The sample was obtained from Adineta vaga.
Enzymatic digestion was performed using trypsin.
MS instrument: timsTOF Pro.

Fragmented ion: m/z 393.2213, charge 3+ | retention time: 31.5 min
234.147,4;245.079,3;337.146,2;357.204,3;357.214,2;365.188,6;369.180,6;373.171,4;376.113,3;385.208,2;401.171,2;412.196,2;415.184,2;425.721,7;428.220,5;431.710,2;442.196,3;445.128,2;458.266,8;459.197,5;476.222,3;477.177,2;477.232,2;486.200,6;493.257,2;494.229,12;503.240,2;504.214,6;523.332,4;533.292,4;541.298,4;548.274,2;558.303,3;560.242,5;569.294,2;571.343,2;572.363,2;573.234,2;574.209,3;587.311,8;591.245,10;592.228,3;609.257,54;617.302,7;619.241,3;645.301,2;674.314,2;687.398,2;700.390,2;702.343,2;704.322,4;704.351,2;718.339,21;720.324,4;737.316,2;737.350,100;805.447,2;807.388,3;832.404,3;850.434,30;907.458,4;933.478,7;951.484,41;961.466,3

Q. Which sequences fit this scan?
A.
* LITLKDEMSK (0.99)

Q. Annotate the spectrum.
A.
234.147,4 y2;245.079,3 internal DE;337.146,2 ?;357.204,3 ?;357.214,2 internal LKD;365.188,6 y3;369.180,6 y6^2;373.171,4 internal KDE;376.113,3 ?;385.208,2 ?;401.171,2 ?;412.196,2 ?;415.184,2 ?;425.721,7 y7^2;428.220,5 ?;431.710,2 ?;442.196,3 ?;445.128,2 ?;458.266,8 internal TLKD;459.197,5 ?;476.222,3 y4-H2O;477.177,2 ?;477.232,2 ?;486.200,6 ?;493.257,2 ?;494.229,12 y4;503.240,2 ?;504.214,6 internal KDEM;523.332,4 ?;533.292,4 ?;541.298,4 ?;548.274,2 ?;558.303,3 ?;560.242,5 ?;569.294,2 ?;571.343,2 ?;572.363,2 ?;573.234,2 ?;574.209,3 ?;587.311,8 ?;591.245,10 y5-H2O;592.228,3 y5-NH3;609.257,54 y5;617.302,7 ?;619.241,3 ?;645.301,2 ?;674.314,2 ?;687.398,2 ?;700.390,2 ?;702.343,2 ?;704.322,4 ?;704.351,2 ?;718.339,21 ?;720.324,4 y6-NH3;737.316,2 ?;737.350,100 y6;805.447,2 ?;807.388,3 ?;832.404,3 ?;850.434,30 y7;907.458,4 ?;933.478,7 y8-H2O;951.484,41 y8;961.466,3 ?

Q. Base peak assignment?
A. The identity of the m/z 737.350 peak is y6: the last 6 residues (KDEMSK), charge 1+.

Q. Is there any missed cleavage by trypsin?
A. Total missed: 1 (after K5).